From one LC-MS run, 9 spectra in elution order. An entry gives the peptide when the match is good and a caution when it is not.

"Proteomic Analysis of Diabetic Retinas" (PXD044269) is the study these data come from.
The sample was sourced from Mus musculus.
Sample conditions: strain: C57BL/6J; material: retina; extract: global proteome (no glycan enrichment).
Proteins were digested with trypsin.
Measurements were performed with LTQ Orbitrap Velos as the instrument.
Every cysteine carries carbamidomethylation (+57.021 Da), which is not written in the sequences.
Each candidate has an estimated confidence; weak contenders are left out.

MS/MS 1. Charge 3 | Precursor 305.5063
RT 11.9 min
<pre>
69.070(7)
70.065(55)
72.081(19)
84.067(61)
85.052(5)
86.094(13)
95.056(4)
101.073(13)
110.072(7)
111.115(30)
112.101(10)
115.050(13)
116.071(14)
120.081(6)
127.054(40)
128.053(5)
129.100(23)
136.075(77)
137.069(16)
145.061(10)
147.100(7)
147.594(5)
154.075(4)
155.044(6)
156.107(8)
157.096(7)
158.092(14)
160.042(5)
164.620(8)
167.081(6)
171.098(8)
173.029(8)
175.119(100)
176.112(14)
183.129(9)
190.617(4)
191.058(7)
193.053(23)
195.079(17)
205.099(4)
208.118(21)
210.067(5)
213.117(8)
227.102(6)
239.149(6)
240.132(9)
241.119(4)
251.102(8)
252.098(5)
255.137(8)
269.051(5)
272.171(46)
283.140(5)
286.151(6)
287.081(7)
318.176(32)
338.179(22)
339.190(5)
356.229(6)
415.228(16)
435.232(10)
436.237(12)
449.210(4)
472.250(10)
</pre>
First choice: KQVSGPE[+14.0157]R
Certainty: very likely
Monoisotopic mass: 913.4981 Da; Explained intensity: 31%
Fragment matches:
175.119 → y_1
70.065 → immonium P
318.176 → y_2
208.118 → y_3(2+)
72.081 → immonium V
415.228 → y_3
158.092 → y_1-NH3
472.250 → y_4
240.132 → b_2-NH3
239.149 → b_2-H2O
356.229 → b_3
120.081 → b_2-H2O(2+)

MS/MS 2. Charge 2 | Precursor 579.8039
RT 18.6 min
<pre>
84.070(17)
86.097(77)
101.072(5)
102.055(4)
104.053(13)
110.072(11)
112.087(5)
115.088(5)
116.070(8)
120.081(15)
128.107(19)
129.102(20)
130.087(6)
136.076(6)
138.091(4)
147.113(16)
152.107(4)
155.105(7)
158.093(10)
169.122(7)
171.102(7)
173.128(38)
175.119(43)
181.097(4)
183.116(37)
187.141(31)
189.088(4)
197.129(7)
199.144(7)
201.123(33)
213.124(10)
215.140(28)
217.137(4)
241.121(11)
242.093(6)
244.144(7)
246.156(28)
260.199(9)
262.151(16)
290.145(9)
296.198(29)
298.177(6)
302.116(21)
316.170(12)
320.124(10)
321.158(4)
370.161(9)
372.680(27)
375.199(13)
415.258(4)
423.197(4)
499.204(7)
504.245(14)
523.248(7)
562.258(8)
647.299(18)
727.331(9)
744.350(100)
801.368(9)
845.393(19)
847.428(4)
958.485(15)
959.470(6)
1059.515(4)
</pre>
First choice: VTLTPE[+14.0157]EEAR
Certainty: very likely
Monoisotopic mass: 1157.5928 Da; Explained intensity: 60%
Fragment matches:
744.350 → y_6
86.097 → immonium L/I
175.119 → y_1
173.128 → a_2
183.116 → b_2-H2O
201.123 → b_2
296.198 → b_3-H2O
246.156 → y_2
215.140 → internal-TL
372.680 → y_6(2+)
845.393 → y_7
647.299 → y_5
958.485 → y_8
504.245 → y_4
375.199 → y_3
158.093 → y_1-NH3
370.161 → internal-PE[+14.0157]E
727.331 → y_6-NH3
499.204 → internal-PE[+14.0157]EE
197.129 → internal-TL-H2O
112.087 → immonium R-NH3
102.055 → immonium E
415.258 → b_4
423.197 → y_7(2+)

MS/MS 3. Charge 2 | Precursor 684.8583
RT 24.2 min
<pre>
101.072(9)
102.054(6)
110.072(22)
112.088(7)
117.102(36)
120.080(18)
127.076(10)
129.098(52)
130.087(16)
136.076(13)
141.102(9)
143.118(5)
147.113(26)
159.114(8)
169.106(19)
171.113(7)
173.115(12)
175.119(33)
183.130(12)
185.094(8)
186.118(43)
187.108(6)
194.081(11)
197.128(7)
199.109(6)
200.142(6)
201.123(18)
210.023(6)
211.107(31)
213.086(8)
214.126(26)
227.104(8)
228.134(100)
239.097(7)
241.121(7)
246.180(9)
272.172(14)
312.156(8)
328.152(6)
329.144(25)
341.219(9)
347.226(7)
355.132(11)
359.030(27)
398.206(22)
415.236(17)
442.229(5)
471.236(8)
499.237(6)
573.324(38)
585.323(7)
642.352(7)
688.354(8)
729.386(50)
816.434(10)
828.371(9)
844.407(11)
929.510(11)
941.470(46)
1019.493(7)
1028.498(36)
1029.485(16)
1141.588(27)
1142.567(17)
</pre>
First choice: VQISPDSGGLPE[+14.0157]R
Certainty: very likely
Monoisotopic mass: 1367.7045 Da; Explained intensity: 38%
Fragment matches:
228.134 → b_2
729.386 → y_7
941.470 → y_9
1028.498 → y_10
175.119 → y_1
211.107 → b_2-NH3
1141.588 → y_11
398.206 → y_3-NH3
415.236 → y_3
844.407 → y_8
341.219 → b_3
101.072 → immonium Q
471.236 → y_9(2+)
112.088 → immonium R-NH3
642.352 → y_6
200.142 → a_2

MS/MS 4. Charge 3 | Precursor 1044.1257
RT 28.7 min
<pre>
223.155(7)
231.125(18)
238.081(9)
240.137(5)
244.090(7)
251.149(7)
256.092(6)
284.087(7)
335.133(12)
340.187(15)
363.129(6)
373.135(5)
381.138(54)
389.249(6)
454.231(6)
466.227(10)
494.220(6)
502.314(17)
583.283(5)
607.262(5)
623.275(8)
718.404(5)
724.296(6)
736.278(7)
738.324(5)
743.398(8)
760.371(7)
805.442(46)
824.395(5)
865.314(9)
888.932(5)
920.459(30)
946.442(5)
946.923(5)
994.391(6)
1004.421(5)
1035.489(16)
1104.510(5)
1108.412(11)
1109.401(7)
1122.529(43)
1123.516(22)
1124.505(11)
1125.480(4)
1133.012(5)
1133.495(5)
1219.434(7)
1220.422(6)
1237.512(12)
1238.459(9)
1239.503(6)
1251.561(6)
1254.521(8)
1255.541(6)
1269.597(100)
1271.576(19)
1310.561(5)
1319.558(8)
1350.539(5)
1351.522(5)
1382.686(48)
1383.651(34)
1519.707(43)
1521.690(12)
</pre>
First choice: D[-18.0106]GEPIENEEEDDEKHIFSDDSSELTIR
Certainty: toss-up
Other contenders: DGE[-18.0106]PIENEEEDDEKHIFSDDSSELTIR (long shot)
Fragment matches for the leading candidate:
1269.597 → y_11
381.138 → b_4
1382.686 → y_12
805.442 → y_7
1122.529 → y_10
920.459 → y_8
1035.489 → y_9
340.187 → internal-EPI
1124.505 → y_19-NH3(2+)
466.227 → a_5
623.275 → b_6
244.090 → internal-EN
223.155 → internal-HI-CO
251.149 → internal-HI
760.371 → y_13(2+)
284.087 → b_3
1251.561 → y_11-H2O
454.231 → internal-PIEN
363.129 → b_4-H2O
256.092 → a_3
494.220 → b_5
389.249 → y_3
946.442 → y_16(2+)
1310.561 → y_22-NH3(2+)
718.404 → y_6
1104.510 → y_10-H2O
888.932 → y_15(2+)
373.135 → internal-ENE
1133.012 → y_19(2+)

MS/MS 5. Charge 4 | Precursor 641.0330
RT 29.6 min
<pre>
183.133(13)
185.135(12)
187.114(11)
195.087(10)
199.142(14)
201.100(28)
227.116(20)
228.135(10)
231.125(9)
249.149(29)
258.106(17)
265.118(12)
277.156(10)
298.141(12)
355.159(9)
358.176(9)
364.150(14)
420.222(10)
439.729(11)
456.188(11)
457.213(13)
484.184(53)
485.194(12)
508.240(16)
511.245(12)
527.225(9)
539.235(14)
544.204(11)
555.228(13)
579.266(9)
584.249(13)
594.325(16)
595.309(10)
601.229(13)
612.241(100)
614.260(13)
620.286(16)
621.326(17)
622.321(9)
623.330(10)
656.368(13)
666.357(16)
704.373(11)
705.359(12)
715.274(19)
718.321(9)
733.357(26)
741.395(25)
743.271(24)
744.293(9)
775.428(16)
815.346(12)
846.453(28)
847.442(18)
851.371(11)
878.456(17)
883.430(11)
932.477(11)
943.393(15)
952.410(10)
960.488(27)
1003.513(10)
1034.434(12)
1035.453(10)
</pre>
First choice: M[+15.9949]GAPE[-18.0106]AGMAEYLFDKHTLGHGDES
Certainty: long shot
Other contenders: M[+15.9949]GAPEAGMAEYLFD[-18.0106]KHTLGHGDES (long shot)
Fragment matches for the leading candidate:
612.241 → b_7
484.184 → b_5
743.271 → b_8
364.150 → internal-AEY
601.229 → y_6
584.249 → a_7
555.228 → b_6
815.346 → y_8
456.188 → a_5
544.204 → y_5
952.410 → y_9
527.225 → a_6

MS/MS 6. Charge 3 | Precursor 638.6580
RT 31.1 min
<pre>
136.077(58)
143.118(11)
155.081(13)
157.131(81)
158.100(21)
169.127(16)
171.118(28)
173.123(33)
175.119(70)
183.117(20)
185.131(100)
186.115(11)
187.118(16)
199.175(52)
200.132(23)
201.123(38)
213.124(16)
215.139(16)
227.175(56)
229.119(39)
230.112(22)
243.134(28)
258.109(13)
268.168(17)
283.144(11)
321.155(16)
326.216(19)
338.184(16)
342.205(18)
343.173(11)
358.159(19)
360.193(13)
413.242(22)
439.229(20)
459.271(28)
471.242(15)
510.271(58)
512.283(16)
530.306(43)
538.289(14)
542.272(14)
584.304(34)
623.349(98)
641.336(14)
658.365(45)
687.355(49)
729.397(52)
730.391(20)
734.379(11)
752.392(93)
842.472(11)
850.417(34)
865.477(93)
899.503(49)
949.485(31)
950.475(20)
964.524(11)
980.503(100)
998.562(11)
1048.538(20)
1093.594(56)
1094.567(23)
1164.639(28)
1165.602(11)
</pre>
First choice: NE[+14.0157]EDATELVGLAQAVNAR
Certainty: likely
Fragment matches:
175.119 → y_1
729.397 → y_7
899.503 → y_9
658.365 → y_6
530.306 → y_5
459.271 → y_4
230.112 → a_2
641.336 → y_6-NH3
360.193 → y_3
258.109 → b_2
998.562 → y_10
343.173 → y_3-NH3
842.472 → y_8

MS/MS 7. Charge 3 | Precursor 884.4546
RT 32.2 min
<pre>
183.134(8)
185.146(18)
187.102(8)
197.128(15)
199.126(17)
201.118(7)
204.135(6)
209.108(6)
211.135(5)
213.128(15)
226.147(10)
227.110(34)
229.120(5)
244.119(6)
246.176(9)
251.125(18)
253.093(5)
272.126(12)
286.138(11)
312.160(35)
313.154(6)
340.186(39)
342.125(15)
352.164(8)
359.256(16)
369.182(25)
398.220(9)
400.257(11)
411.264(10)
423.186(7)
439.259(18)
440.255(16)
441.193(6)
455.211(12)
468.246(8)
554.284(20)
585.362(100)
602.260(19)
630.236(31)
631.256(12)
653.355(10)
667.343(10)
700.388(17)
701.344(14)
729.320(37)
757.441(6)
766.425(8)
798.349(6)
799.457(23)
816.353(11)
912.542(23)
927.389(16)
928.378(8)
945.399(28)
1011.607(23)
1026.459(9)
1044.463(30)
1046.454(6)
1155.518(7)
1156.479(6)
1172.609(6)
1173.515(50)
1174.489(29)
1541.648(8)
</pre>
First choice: DYVDHVSQ[+0.9840]VEPVDGVVLVDPELVK
Certainty: very likely
Monoisotopic mass: 2650.3378 Da; Explained intensity: 45%
Fragment matches:
585.362 → y_5
1173.515 → b_10
340.186 → internal-PEL
729.320 → b_6
1044.463 → b_9
945.399 → b_8
1011.607 → y_9
912.542 → y_8
799.457 → y_7
700.388 → y_6
927.389 → b_8-H2O
272.126 → internal-VDG
455.211 → internal-Q[+0.9840]VEP
816.353 → b_7
1026.459 → b_9-H2O
468.246 → internal-PVDGV
928.378 → b_8-NH3
352.164 → internal-VDH
798.349 → b_7-H2O
1156.479 → b_10-NH3

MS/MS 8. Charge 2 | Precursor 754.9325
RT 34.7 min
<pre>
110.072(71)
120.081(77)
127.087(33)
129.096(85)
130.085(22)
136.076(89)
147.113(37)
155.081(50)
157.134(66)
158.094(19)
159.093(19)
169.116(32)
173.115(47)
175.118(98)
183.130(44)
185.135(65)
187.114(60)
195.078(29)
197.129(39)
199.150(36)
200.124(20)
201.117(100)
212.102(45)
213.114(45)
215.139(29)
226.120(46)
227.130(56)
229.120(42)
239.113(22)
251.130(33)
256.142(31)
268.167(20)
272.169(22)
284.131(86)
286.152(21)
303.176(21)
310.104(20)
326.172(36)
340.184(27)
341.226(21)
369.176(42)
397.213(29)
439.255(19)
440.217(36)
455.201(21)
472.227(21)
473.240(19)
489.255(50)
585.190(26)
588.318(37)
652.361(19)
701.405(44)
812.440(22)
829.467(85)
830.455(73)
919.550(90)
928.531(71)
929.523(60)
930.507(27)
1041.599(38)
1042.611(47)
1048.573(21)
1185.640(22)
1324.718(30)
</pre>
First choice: AIGPQ[+0.9840]LVQLVWQR
Certainty: likely
Other contenders: AIGPQLVQ[+0.9840]LVWQR (long shot)
Fragment matches for the leading candidate:
175.118 → y_1
829.467 → y_6
928.531 → y_7
157.134 → a_2
489.255 → y_3
701.405 → y_5
588.318 → y_4
1324.718 → y_11
340.184 → internal-PQ[+0.9840]L
812.440 → y_6-NH3
472.227 → y_3-NH3
303.176 → y_2
286.152 → y_2-NH3
268.167 → internal-IGP
159.093 → immonium W
439.255 → internal-PQ[+0.9840]LV
158.094 → y_1-NH3

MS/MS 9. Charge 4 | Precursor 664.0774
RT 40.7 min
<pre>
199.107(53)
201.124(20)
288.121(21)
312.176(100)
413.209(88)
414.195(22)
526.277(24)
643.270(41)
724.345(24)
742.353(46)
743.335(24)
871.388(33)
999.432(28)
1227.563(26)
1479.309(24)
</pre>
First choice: [+26.0157]-TAVDLESLASQLTADLQEVSEDHR
Certainty: toss-up
Fragment matches:
312.176 → y_2
413.209 → b_4
199.107 → b_2
742.353 → b_7
643.270 → y_5
871.388 → y_7
999.432 → y_8
1227.563 → y_10
724.345 → b_7-H2O
526.277 → b_5
201.124 → internal-SL